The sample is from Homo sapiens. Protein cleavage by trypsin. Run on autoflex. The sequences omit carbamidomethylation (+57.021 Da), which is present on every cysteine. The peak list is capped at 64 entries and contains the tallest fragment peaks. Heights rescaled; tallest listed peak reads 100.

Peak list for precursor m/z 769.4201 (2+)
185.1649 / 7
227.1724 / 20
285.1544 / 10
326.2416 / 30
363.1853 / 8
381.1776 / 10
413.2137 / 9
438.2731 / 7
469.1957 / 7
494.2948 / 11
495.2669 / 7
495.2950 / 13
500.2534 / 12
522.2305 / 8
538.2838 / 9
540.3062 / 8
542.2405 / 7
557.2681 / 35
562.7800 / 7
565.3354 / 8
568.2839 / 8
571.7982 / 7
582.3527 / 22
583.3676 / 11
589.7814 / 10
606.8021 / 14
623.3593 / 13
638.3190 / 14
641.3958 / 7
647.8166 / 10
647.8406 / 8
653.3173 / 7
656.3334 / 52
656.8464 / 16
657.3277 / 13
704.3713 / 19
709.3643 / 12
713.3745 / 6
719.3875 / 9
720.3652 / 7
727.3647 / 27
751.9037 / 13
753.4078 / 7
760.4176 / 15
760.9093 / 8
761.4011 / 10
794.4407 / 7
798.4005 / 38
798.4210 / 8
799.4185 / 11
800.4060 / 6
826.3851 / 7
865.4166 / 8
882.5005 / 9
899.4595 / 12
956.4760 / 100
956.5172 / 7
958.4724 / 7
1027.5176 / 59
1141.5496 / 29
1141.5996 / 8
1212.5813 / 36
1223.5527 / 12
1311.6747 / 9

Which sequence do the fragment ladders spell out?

A neutral mass of 1536.826 Da follows from the precursor at m/z 769.4201 with charge 2+.

The y series is read from the C-terminus and starts from water plus a proton (19.018):
y? 363.1853: +344.1675 = an unread stretch
y? 500.2534: +137.0681 = H
y? 557.2681: +57.0147 = G
y? 656.3334: +99.0653 = V
y? 727.3647: +71.0313 = A
y? 798.4005: +71.0358 = A
y? 899.4595: +101.0590 = T
y? 956.4760: +57.0165 = G
y? 1027.5176: +71.0416 = A
y? 1141.5496: +114.0320 = N
y? 1212.5813: +71.0317 = A
Remainder from the last y ion to MH+: 325.25 = an unread stretch

b series (read from the N-terminus; start 1.007, a proton):
b2 227.1724: +226.1651 = tentatively L/I + L/I
b3 326.2416: +99.0692 = V
b? 582.3527: +256.1111 = tentatively Q + Q
b? 882.5005: +300.1478 = an unread stretch

These steps get as far as [gap 226.1651]VANAGTAAVGH[gap 344.1675], leaving the gaps open.

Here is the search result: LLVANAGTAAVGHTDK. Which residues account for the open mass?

226.1651 Da is LL, whose residues add up to 226.168.
344.1675 Da is TDK, whose residues add up to 344.170.
Its calculated mass is 1536.826 Da, and the precursor gives 1536.826.

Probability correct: 99%
Fragment assignments: b2 = 227.1724, internal-VAN = 285.1544, b3 = 326.2416, y3 = 363.1853, b5-NH3 = 494.2948, y4 = 500.2534, y5 = 557.2681, y12-NH3(2+) = 562.7800, b6-NH3 = 565.3354, b6 = 582.3527, y13(2+) = 606.8021, y6-H2O = 638.3190, y14-NH3(2+) = 647.8166, y6 = 656.3334, y15-NH3(2+) = 704.3713, y7-H2O = 709.3643, y7 = 727.3647, precursor-H2O(2+) = 760.4176, precursor-NH3(2+) = 760.9093, b9-NH3 = 794.4407, y8 = 798.4005, b10 = 882.5005, y9 = 899.4595, y10 = 956.4760, y11 = 1027.5176, y12 = 1141.5496, y13 = 1212.5813, y14 = 1311.6747